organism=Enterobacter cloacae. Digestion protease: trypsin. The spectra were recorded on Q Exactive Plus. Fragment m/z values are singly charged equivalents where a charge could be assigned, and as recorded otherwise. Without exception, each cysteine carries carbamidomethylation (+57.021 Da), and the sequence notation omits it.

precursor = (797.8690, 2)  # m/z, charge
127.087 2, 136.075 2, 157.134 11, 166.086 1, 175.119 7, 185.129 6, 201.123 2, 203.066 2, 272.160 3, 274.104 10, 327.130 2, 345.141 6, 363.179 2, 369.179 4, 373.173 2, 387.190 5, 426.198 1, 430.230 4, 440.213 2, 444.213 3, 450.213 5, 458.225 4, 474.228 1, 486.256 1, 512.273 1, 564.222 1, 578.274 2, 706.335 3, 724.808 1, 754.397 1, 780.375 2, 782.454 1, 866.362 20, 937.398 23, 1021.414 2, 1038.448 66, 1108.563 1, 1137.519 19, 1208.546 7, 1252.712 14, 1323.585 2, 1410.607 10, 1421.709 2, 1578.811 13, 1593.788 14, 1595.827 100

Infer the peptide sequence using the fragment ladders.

The precursor appears at m/z 797.8690 with charge 2+; its neutral mass is 1593.723 Da.

The y-ion series, read from the C-terminus, with a start of 19.018 (water plus a proton):
y1 175.119: +156.101 = R
y3 363.179: +188.060 = a gap (could be G + M, or S + T, in either order)
y4 450.213: +87.034 = S
y5 578.274: +128.061 = Q
y6 706.335: +128.061 = Q
y7 866.362: +160.027 = C(+57.02)
y8 937.398: +71.036 = A
y9 1038.448: +101.050 = T
y10 1137.519: +99.071 = V
y11 1208.546: +71.027 = A
y12 1323.585: +115.039 = D
y13 1410.607: +87.022 = S
The gap from the last y ion to the whole peptide (MH+) is 184.12, which corresponds to a gap (could be A + L/I, in either order)

From the N-terminus, the b series, with one proton (1.007) as its origin:
b2 185.129: +184.122 = a gap (could be A + L/I, in either order)
b3 272.160: +87.031 = S
b4 387.190: +115.030 = D
b5 458.225: +71.035 = A

Reading, N- to C-terminus: <184.122>SDAVTACQQS<188.060>R (unresolved stretches are given as masses).

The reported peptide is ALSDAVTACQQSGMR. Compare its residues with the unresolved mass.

AL weighs 184.121, for the gap of 184.122.
GM weighs 188.062, for the gap of 188.060.
The whole peptide comes to 1593.724 Da, against 1593.723 measured.

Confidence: 0.99
Peak annotations: {"a2+": 157.134, "y1+": 175.119, "b2+": 185.129, "internal-LS": 201.123, "internal-SD": 203.066, "b3+": 272.160, "internal-SDA": 274.104, "y3+": 363.179, "b4-H2O+": 369.179, "internal-SDAV": 373.173, "b4+": 387.190, "a5+": 430.230, "b5-H2O+": 440.213, "y4+": 450.213, "b5+": 458.225, "y5+": 578.274, "y6+": 706.335, "y7+": 866.362, "y8+": 937.398, "y9-NH3+": 1021.414, "y9+": 1038.448, "y10+": 1137.519, "y11+": 1208.546, "y12+": 1323.585, "y13+": 1410.607}